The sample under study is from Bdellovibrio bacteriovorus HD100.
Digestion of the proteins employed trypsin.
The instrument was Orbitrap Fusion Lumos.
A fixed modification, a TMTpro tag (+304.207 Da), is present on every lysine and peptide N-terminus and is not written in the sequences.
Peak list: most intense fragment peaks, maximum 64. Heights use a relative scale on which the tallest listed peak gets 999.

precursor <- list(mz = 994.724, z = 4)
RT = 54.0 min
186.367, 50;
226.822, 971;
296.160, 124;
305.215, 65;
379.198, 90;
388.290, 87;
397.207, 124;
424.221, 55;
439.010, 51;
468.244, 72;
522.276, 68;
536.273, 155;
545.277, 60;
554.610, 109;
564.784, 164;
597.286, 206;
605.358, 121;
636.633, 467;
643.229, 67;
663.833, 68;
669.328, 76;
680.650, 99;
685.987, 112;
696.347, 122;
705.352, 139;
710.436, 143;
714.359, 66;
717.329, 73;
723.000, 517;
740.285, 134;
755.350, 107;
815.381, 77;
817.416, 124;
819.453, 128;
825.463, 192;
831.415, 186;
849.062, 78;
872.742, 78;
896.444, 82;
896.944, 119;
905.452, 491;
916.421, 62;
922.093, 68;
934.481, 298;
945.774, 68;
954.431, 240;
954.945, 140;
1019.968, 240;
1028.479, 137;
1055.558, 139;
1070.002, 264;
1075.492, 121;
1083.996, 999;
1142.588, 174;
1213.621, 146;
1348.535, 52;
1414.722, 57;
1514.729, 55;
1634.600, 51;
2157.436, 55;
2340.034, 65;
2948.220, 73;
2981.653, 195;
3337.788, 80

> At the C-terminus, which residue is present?
Serine, i.e. S.

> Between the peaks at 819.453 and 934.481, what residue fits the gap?
They sit 115.028 apart, and that matches aspartate (D) (residue mass 115.027).

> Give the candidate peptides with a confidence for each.
- SAAAVDDHGPTTPHMDMQPPTTAEASTEDKTAS: almost certain

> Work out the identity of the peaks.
{"y4": 710.436, "y5": 825.463, "y7": 1055.558, "y8": 1142.588, "y9": 1213.621, "y15^2": 905.452, "b4": 605.358, "b6": 819.453, "b7": 934.481, "b8^2": 536.273, "b9^2": 564.784, "b11^2": 663.833, "b12^2": 714.359, "b14^2": 831.415, "b14^3": 554.610, "b16^3": 636.633, "b17^2": 1019.968, "b18^2": 1083.996, "b18^3": 723.000, "b19^3": 755.350, "y15-18^2": 896.444, "b12-18^2": 705.352, "b18-17^2": 1075.492, "int PPT": 296.160, "int PTTP": 397.207, "int QPPT": 424.221, "int PPTTA": 468.244, "int PPTTAE": 597.286, "int PHMDMQ": 740.285, "cleaved tag": 305.215, "y15-18^2 isotope": 896.944}

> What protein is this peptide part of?
Restriction endonuclease type I HsdR N-terminal domain-containing protein (Bd2673, Q6MJU5), residues 273 to 305.

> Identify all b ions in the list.
b4, b6, b7, b8, b9, b11, b12, b14, b16, b17, b18 and b19.